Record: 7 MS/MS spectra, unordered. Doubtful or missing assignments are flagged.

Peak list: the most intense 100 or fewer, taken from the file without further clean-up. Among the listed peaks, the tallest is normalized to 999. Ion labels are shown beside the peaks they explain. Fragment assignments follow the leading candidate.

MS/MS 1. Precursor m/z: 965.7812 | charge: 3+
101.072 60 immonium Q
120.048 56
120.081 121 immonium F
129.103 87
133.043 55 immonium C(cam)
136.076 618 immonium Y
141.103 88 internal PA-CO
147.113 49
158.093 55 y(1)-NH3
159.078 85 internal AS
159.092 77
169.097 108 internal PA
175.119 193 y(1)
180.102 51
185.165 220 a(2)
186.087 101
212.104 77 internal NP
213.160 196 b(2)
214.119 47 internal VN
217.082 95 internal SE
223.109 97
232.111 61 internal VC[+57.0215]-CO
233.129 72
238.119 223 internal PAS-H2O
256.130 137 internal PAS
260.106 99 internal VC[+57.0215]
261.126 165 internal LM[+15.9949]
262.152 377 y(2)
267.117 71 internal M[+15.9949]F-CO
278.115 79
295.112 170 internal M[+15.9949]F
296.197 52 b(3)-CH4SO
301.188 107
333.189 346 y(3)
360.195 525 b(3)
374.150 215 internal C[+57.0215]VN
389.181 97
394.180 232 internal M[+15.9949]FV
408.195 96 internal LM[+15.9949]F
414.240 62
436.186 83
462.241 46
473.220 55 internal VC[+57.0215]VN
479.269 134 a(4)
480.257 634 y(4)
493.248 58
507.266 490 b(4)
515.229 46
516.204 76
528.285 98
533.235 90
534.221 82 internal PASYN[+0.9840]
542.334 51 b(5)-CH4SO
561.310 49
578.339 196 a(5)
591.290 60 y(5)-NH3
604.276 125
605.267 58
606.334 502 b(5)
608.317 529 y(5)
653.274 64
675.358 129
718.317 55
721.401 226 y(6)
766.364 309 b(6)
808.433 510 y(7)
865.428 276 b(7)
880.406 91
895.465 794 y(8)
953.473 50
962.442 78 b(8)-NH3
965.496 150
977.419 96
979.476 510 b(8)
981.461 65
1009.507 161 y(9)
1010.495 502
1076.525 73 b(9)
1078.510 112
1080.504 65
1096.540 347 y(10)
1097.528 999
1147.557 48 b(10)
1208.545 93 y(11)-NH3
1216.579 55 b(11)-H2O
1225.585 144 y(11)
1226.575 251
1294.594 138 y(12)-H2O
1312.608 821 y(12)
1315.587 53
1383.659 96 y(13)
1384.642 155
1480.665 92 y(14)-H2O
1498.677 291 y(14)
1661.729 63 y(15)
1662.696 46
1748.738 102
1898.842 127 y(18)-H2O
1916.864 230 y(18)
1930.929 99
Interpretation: VLM[+15.9949]FVC[+57.0215]VNPASYN[+0.9840]ASESNSSLQFASR
Confidence in the match: 0.90
Not ruled out: -
Mods: oxidation on M3, carbamidomethylation on C6 and deamidation on N13; Chemical formula: C124H191N33O43S2; Share of listed intensity explained: 73%

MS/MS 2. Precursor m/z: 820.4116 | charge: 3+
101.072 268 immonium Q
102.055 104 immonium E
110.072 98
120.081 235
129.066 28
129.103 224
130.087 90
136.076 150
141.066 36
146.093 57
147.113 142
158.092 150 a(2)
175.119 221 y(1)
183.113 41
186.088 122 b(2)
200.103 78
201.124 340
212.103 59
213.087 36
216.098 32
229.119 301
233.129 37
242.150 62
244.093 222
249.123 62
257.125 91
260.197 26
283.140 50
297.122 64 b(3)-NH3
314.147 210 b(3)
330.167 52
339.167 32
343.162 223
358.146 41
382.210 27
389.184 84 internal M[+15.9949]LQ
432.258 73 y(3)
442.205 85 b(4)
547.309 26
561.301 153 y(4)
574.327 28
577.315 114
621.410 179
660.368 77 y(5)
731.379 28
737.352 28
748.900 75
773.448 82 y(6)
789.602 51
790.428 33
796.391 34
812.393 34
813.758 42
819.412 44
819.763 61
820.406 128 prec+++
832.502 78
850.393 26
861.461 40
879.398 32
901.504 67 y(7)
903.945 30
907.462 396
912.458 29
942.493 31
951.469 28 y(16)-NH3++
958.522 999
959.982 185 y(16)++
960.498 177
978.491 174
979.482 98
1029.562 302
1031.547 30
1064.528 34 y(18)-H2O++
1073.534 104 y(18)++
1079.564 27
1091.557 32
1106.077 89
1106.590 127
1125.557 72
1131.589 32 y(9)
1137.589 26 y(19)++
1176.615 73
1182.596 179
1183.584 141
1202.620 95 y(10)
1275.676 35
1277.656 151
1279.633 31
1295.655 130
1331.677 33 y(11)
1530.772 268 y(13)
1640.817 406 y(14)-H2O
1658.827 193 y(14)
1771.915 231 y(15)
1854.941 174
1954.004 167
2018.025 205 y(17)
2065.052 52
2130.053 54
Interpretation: NAQQVM[+15.9949]LQAQEATQ[+0.9840]QLVEKER
Confidence in the match: 0.75
Not ruled out: -

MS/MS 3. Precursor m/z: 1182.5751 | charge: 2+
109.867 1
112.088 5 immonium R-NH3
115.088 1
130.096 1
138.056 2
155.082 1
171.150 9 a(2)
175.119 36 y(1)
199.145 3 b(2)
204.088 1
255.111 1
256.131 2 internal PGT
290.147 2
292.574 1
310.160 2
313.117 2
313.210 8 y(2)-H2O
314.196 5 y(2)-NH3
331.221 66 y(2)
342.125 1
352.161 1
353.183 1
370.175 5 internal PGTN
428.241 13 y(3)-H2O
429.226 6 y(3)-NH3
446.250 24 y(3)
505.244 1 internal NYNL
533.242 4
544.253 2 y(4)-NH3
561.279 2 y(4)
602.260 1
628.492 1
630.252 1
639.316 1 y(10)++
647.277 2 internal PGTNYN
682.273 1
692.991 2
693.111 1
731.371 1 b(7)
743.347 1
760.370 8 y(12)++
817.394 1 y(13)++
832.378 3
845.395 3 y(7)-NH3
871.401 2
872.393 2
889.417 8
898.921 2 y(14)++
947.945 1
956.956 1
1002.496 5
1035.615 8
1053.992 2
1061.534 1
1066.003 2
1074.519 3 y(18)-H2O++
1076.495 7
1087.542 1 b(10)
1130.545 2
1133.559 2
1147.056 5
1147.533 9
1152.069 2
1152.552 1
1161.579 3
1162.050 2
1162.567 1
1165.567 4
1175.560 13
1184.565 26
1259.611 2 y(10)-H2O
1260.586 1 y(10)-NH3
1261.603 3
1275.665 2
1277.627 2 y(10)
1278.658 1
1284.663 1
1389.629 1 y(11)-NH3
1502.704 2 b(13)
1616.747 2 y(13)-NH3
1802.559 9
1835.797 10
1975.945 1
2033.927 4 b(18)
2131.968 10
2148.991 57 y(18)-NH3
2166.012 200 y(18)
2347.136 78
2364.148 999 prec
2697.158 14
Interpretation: VVPGTNYNLEIQC[+71.0371]GMIDDRR
Confidence in the match: 0.30
Not ruled out: -

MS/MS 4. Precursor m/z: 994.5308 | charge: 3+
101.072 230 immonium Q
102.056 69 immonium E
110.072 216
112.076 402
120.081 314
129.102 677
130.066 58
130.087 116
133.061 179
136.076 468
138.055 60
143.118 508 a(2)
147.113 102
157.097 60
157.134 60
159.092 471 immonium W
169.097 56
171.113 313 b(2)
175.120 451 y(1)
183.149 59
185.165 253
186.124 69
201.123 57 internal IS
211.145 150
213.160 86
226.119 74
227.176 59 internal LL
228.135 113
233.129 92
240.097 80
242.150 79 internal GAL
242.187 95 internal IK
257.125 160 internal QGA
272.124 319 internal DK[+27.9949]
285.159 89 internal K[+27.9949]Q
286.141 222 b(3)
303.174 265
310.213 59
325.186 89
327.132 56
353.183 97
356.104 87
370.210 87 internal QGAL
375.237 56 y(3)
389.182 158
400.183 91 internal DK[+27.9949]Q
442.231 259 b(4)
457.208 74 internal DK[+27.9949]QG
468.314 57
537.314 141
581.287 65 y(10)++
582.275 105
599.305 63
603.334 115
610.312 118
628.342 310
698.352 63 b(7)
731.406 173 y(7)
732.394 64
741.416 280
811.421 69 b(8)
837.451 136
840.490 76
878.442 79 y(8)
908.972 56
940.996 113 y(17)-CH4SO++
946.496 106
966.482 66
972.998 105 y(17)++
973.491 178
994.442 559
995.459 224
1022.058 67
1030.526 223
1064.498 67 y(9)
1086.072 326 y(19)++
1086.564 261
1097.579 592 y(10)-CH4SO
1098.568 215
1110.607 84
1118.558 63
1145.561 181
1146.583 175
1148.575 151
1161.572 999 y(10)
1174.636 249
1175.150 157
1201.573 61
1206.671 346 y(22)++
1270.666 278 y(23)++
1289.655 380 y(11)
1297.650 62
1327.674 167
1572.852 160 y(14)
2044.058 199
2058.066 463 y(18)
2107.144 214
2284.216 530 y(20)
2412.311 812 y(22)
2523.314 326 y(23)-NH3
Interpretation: GIDK[+27.9949]QGALLLEQDGIIKPWM[+15.9949]GGEISLR
Confidence in the match: 0.90
Not ruled out: -
Mods: formylation on K4 and oxidation on M20; Chemical formula: C132H217N35O41S; Share of listed intensity explained: 50%

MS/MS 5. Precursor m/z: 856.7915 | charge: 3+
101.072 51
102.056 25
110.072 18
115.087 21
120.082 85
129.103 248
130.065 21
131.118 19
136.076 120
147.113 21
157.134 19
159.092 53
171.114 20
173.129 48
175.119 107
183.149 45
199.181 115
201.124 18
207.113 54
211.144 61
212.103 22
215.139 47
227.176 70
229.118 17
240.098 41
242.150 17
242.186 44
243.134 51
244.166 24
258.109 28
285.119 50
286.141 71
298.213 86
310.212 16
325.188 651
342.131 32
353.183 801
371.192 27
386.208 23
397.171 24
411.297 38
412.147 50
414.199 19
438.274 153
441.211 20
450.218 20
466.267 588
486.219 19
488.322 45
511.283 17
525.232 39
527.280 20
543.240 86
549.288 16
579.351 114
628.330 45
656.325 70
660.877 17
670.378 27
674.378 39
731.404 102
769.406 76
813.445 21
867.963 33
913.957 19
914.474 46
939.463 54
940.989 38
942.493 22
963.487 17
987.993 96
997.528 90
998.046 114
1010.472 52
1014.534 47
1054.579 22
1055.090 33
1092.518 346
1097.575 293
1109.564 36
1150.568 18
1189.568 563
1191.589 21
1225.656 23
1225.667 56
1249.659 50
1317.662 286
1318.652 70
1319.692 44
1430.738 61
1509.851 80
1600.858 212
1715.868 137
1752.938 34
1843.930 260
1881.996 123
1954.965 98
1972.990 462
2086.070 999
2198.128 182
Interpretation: unidentified

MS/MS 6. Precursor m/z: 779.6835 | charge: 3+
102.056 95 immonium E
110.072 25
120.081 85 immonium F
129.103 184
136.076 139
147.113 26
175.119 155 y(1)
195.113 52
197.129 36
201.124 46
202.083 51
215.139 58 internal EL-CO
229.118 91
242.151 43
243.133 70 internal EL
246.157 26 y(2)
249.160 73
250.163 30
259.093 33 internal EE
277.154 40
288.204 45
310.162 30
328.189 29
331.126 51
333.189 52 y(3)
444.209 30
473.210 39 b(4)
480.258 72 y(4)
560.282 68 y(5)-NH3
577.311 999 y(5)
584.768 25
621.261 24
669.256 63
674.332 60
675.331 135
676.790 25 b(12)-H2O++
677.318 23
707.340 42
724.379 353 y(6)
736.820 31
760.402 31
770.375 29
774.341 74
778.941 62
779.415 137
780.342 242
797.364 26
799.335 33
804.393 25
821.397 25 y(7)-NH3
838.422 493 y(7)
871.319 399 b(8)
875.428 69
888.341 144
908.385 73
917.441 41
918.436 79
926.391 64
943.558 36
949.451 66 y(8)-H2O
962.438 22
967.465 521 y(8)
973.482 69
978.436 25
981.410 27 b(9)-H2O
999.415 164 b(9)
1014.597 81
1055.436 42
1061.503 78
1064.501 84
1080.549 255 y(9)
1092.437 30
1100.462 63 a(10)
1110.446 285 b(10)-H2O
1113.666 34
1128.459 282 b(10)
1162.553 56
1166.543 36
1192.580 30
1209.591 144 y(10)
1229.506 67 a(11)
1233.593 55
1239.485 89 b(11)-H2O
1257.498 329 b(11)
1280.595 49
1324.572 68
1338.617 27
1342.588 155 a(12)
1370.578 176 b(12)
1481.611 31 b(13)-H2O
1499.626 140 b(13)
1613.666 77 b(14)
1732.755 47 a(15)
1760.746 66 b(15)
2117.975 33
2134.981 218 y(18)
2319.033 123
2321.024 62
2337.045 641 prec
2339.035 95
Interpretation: SDNRED[-18.0106]GDKEELENFPFSAR
Confidence in the match: 0.40
Not ruled out: SDNREDGD[-18.0106]KEELENFPFSAR, probability 0.40; SDNRE[-18.0106]DGDKEELENFPFSAR, probability 0.10

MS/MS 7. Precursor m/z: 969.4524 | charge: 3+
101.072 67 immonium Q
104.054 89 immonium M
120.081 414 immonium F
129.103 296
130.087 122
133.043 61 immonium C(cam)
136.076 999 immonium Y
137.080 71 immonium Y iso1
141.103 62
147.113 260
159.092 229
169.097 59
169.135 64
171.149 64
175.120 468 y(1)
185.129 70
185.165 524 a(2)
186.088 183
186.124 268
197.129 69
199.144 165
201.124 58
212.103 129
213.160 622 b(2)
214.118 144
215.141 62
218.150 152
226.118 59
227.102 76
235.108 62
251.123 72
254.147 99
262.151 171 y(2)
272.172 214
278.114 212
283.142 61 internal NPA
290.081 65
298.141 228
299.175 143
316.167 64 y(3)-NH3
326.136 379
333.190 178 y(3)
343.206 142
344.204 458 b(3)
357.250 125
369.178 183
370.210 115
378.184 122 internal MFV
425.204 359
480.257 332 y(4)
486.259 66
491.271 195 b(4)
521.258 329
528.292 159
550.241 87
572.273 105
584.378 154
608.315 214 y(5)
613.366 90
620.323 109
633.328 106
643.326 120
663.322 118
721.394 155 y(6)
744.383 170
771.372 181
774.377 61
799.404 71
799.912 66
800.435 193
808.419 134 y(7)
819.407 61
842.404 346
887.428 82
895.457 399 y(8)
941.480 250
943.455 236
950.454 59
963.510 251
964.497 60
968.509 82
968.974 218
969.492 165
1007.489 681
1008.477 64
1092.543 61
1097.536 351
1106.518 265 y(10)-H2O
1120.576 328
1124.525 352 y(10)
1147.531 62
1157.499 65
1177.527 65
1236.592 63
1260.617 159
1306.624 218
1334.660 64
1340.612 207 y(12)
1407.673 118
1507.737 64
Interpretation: VLMFVC[+57.0215]VNPASYNASES[+27.9949]NSSLQFASR
Confidence in the match: 0.85
Not ruled out: -
Mods: carbamidomethylation on C6 and formylation on S17; Chemical formula: C125H192N34O42S2; Share of listed intensity explained: 37%

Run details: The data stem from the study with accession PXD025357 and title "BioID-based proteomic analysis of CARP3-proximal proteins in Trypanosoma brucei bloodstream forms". The sample is from Trypanosoma brucei. The digest was prepared with trypsin. Acquisition instrument: Q Exactive. Charge deconvolution was applied to those fragments whose charge was readable.